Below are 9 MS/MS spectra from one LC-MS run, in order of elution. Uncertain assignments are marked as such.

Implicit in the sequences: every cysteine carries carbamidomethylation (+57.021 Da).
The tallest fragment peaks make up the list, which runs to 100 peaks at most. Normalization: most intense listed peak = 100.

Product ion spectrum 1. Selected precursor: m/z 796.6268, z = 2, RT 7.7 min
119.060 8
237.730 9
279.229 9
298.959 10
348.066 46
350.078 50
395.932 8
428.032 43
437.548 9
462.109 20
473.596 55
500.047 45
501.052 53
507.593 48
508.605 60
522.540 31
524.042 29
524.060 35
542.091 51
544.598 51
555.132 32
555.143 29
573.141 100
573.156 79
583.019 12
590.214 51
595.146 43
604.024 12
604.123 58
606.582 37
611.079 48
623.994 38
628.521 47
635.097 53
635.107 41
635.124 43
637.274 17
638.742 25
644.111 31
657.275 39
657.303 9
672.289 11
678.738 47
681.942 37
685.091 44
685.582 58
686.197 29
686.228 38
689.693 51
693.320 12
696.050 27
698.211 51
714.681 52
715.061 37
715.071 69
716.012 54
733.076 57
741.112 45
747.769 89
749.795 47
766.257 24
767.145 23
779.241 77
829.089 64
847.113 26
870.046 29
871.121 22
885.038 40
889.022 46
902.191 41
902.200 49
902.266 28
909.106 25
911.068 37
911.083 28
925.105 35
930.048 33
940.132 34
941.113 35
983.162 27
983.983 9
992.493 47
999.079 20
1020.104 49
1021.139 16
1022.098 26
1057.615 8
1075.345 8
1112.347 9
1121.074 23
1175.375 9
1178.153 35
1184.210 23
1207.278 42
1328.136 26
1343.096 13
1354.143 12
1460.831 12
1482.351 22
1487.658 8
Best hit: unidentified

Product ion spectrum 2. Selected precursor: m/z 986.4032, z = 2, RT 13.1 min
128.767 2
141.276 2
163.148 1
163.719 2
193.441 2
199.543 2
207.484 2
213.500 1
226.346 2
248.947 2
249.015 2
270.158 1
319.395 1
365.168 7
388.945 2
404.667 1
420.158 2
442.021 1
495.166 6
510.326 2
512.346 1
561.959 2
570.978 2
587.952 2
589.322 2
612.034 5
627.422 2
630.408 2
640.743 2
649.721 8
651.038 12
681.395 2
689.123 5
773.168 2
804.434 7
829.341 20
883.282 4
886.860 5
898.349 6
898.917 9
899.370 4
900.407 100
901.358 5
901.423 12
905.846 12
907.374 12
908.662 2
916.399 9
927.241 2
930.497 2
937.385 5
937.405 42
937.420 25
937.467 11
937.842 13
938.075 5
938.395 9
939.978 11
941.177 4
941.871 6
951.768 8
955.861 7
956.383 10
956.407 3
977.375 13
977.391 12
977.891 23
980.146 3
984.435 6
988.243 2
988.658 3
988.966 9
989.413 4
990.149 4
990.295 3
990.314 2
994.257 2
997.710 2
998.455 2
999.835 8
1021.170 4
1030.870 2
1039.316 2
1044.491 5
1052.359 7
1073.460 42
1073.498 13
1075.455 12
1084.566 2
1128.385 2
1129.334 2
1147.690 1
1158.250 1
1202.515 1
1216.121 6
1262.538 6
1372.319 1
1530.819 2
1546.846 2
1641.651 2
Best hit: not identified

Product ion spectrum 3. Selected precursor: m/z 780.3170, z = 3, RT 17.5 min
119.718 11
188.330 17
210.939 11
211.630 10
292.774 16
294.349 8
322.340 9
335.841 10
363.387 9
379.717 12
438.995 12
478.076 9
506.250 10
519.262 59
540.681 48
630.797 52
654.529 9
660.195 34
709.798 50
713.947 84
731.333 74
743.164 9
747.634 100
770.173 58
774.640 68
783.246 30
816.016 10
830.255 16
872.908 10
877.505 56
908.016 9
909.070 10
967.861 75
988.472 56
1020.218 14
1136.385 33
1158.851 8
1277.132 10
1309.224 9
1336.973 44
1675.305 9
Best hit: none found

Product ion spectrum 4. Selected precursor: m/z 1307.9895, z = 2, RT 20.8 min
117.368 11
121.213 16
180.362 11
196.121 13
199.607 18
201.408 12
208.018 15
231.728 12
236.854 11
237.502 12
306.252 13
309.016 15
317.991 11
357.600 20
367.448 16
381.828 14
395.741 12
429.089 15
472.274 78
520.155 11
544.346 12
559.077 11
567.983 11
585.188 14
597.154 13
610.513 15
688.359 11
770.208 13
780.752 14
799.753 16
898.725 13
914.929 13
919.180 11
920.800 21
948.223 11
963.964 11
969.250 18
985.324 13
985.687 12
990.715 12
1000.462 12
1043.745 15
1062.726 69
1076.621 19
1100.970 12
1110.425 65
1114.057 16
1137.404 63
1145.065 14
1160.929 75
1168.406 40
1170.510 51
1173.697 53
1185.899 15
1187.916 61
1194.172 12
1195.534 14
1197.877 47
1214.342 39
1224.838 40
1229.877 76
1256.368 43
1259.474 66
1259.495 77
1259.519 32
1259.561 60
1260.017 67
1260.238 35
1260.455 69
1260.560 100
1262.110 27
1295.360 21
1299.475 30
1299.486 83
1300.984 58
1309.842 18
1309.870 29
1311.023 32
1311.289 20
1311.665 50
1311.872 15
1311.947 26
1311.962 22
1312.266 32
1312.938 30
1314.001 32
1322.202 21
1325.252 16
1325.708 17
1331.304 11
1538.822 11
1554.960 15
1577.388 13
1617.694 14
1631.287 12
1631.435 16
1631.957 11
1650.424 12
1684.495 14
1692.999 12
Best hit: no reliable match

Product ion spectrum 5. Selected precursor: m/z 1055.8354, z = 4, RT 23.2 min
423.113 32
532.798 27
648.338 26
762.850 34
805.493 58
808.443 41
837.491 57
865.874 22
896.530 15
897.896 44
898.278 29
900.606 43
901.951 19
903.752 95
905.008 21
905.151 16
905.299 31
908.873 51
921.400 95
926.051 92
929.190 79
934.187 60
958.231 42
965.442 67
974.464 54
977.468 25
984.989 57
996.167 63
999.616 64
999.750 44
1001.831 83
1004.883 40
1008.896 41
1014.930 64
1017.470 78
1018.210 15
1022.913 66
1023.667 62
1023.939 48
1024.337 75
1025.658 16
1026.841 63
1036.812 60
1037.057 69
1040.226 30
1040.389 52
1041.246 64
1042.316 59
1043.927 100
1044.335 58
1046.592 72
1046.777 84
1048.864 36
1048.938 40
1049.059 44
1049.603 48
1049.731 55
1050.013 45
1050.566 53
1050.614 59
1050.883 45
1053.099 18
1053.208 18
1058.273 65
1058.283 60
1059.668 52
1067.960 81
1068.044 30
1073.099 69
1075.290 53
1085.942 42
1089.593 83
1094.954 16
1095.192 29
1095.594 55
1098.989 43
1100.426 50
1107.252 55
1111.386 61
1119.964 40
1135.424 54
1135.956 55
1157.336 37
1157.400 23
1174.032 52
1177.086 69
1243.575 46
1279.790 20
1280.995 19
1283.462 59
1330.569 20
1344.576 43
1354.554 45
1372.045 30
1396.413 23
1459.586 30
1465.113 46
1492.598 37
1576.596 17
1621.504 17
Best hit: no confident match

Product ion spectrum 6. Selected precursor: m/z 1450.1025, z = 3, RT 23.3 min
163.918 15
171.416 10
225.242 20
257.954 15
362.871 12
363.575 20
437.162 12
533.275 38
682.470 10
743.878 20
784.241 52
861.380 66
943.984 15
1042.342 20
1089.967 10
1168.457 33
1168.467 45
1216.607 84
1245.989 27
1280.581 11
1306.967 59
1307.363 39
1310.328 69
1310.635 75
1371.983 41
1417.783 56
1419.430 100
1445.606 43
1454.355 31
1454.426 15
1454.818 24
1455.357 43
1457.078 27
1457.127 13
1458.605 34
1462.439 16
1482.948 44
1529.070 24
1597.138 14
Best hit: unknown

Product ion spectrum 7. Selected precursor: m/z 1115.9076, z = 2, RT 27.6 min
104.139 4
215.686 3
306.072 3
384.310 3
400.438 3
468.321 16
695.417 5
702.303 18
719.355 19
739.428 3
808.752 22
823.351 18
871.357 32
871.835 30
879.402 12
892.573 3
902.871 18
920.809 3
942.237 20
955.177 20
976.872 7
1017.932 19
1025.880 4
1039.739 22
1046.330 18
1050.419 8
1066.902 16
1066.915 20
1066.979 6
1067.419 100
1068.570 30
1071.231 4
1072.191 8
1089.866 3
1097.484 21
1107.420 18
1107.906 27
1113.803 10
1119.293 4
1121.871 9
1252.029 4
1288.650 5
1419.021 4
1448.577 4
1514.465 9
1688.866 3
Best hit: no confident match

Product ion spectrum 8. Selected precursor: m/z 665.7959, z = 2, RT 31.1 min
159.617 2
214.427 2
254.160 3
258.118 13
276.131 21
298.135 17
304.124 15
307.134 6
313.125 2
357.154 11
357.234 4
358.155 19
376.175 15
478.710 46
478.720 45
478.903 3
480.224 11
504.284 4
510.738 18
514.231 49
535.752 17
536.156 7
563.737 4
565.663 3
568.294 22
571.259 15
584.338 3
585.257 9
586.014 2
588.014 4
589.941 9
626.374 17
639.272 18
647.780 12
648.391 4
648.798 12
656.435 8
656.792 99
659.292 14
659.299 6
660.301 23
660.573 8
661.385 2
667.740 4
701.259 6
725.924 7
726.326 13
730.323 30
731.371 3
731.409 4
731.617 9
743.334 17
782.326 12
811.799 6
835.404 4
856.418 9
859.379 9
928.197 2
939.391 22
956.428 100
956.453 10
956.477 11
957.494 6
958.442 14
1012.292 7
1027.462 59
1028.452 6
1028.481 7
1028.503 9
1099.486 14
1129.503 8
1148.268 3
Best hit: not identified

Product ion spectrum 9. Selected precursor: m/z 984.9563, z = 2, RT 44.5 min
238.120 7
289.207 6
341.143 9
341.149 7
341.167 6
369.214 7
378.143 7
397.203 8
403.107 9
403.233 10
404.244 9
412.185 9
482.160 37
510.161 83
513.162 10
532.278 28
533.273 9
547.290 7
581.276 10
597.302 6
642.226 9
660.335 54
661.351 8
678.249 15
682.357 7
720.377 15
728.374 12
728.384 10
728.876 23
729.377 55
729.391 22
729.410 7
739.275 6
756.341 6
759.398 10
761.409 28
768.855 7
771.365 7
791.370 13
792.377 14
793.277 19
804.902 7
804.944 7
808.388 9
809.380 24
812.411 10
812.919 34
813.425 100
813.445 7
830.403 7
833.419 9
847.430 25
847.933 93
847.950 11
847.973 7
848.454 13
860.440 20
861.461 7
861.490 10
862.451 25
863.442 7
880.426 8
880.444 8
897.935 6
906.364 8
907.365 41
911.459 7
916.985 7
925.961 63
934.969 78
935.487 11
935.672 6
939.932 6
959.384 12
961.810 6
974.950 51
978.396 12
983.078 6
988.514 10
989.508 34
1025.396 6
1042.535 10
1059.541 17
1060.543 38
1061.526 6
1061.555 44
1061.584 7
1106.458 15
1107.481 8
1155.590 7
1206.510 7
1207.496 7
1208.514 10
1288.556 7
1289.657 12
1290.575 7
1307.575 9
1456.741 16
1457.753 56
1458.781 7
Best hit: GLTAPDAEM(ox)LYMQEVER (35%); else something unlisted (65%)
Matched peaks:
  403.23 y3 +VER
  532.28 y4 +E
  660.34 y5 +Q
  791.37 y6 +M
  756.34 y12-H2O++

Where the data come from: The sample was sourced from Homo sapiens. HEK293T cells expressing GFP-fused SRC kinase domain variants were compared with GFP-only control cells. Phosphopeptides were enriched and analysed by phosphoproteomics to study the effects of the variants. Experimental condition: strain: HEK293T; material: cell lysate; extract: TiO2 phosphopeptide enrichment. Digestion was done with trypsin.